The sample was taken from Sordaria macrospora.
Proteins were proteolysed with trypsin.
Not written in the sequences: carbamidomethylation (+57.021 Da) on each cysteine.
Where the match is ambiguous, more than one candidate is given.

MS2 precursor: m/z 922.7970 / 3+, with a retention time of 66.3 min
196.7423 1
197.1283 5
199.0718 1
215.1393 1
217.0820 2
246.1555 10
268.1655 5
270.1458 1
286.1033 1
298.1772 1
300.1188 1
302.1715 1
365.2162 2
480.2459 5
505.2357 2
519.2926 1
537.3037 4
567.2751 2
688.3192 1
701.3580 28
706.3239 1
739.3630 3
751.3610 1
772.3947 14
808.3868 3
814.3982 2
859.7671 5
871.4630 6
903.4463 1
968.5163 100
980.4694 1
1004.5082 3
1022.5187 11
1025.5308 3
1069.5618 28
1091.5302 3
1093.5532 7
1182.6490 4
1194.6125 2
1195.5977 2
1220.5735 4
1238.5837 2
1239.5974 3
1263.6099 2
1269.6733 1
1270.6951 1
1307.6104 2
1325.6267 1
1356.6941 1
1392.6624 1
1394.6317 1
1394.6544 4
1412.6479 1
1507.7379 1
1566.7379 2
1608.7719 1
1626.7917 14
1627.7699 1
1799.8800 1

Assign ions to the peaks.
246.16 -> y2, 505.24 -> y5, 701.36 -> y7, 772.39 -> y8, 871.46 -> y9, 968.52 -> y10, 1069.56 -> y11, 1182.65 -> y12, 1269.67 -> y13, 270.15 -> b3, 537.30 -> b6, 739.36 -> b8, 980.47 -> b11, 1093.55 -> b12, 519.29 -> b6-H2O, 1392.66 -> b15-H2O, 1566.74 -> b17-H2O, 197.13 -> PV internal, 199.07 -> SE-H2O internal, 215.14 -> IT internal, 217.08 -> SE internal, 268.17 -> PGI internal, 298.18 -> TPV internal, 300.12 -> DSP internal, 302.17 -> ITS internal, 365.22 -> PPGI internal, 480.25 -> PPGID internal, 567.28 -> PPGIDS internal

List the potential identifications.
TAPPGIDSPSGITSESSLTPVAPVSGDAR
Estimated probability: 0.99

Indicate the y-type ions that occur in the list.
y2, y5, y7, y8, y9, y10, y11, y12 and y13.

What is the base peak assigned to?
Peak at m/z 968.5163, assigned y10: the last 10 residues (PVAPVSGDAR), charge 1+.

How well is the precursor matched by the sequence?
m/z calculated: 922.7979. Resulting error: -1.0 ppm.

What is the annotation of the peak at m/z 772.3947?
That's y8 at m/z 772.3947, in other words the last 8 residues (APVSGDAR), charge 1+.